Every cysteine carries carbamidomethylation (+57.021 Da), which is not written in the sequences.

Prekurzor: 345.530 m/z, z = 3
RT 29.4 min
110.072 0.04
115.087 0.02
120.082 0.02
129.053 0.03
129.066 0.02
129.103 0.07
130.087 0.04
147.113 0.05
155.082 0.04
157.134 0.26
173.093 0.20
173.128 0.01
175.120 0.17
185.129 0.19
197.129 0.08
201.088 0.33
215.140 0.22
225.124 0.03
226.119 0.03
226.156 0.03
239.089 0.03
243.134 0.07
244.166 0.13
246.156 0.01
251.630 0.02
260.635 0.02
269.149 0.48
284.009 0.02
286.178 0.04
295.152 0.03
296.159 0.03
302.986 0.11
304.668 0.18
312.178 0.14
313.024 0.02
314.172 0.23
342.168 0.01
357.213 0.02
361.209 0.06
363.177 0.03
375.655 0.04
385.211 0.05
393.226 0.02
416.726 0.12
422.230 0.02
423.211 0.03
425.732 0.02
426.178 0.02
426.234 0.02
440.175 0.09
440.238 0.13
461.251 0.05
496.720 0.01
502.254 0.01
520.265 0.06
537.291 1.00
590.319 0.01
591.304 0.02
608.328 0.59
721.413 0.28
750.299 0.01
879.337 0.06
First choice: IAEIAPQHR
Conf.: confident
Modifications: none
Theoretical neutral mass: 1033.5669 Da
Bonds covered: 8 of 8
Protein match: Solute carrier family 2, facilitated glucose transporter member 12 (SLC2A12, Q8TD20)
Residues: 155-163
Fragment ions:
ion	m/z
Imm-H	110.072
a2	157.134
internal AE-CO	173.093
y1	175.120
b2	185.129
internal AE	201.088
internal EI-CO	215.140
internal EI-H2O	225.124
internal PQ	226.119
internal EI	243.134
y4-NH3 2+	260.635
y4 2+	269.149
a3	286.178
y2-NH3	295.152
b3-H2O	296.159
y5 2+	304.668
y2	312.178
b3	314.172
y6 2+	361.209
internal PQH	363.177
internal AEIA	385.211
y7-H2O 2+	416.726
y3-H2O	422.230
y3-NH3	423.211
y7 2+	425.732
y7 2+ isotope	426.234
y3	440.238
y8 2+	461.251
y4-NH3	520.265
y4	537.291
y5-NH3	591.304
y5	608.328
y6	721.413

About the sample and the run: Sample from Homo sapiens. Dissociation method: HCD.